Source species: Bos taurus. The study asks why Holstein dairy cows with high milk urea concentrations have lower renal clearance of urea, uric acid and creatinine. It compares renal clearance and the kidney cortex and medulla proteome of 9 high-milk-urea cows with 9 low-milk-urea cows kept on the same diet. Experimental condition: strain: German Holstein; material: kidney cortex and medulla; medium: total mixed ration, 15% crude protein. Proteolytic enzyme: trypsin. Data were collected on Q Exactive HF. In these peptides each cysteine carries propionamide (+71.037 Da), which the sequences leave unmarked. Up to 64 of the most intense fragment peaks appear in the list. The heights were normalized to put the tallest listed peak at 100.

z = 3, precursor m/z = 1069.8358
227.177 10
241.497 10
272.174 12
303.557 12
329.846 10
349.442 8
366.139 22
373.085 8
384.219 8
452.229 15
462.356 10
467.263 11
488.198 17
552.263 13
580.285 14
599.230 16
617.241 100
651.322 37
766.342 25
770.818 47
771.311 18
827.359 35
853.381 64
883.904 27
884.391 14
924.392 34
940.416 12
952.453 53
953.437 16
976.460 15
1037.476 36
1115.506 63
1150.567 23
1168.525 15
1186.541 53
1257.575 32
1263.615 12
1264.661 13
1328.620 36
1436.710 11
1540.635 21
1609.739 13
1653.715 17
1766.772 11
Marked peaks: y3 +YNR 452.23; y4 +Q 580.29; y5 +A 651.32; y6 +D 766.34; y7 +S 853.38; y8 +V 952.45; y9 +Y 1115.51; y10 +A 1186.54; y11 +A 1257.58; y12 +A 1328.62; b5 488.20; b6 +E 617.24; b14 1540.64; b15 +L 1653.72; b16 +L 1766.77; y10-H2O 1168.53; b6-H2O 599.23; int. LL 227.18; int. PPDLE 552.26
Interpretation: PSSSEEPPDLEDQELLLAAAYVSDAQYNR
Estimated probability: 99%
Modified residues: none
Formula: C138H211N35O53
Calculated monoisotopic mass: 3206.4891 Da
Matched intensity: 58%
Protein match: Two pore channel 3 (TPC3, C4IXV8)
Location: 15-43
Species: Bos taurus
Observed mass: 3206.486 Da
Residues the ladder does not order: P1-E5, P7-E14, Y27-R29